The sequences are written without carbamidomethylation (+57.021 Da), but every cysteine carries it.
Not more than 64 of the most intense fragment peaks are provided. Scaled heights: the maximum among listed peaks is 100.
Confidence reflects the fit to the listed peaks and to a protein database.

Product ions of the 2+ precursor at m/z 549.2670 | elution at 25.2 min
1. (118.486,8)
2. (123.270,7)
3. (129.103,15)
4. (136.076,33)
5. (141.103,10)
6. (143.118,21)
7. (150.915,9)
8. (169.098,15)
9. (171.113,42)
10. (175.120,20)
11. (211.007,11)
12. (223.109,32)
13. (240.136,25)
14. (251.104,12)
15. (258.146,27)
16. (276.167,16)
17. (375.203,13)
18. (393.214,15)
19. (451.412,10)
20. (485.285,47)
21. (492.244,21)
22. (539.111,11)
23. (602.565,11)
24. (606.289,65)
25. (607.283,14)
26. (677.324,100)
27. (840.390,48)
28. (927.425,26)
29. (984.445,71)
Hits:
1. LGSYANSETR (prob. 99%)
Mods: none
Matched intensity: 74%
Cleavages seen: 8 of 9
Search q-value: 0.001
Precursor neutral mass: 1096.519 Da
Fragment matches:
* 677.324 = y6
* 984.445 = y9
* 606.289 = b6
* 840.390 = y7
* 171.113 = b2
* 136.076 = Imm-Y
* 223.109 = int(SY-CO)
* 258.146 = b3
* 927.425 = y8
* 240.136 = b3-H2O
* 492.244 = b5
* 143.118 = a2
* 175.120 = y1
* 276.167 = y2
* 251.104 = int(SY)

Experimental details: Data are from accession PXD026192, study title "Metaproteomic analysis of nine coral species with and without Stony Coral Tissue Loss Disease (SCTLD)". Recorded for this sample: organism: Diploria labyrinthiformis; material: coral nubbin (tissue with skeleton). Protein digestion was performed with trypsin. Mass spectrometer: Orbitrap Fusion Lumos.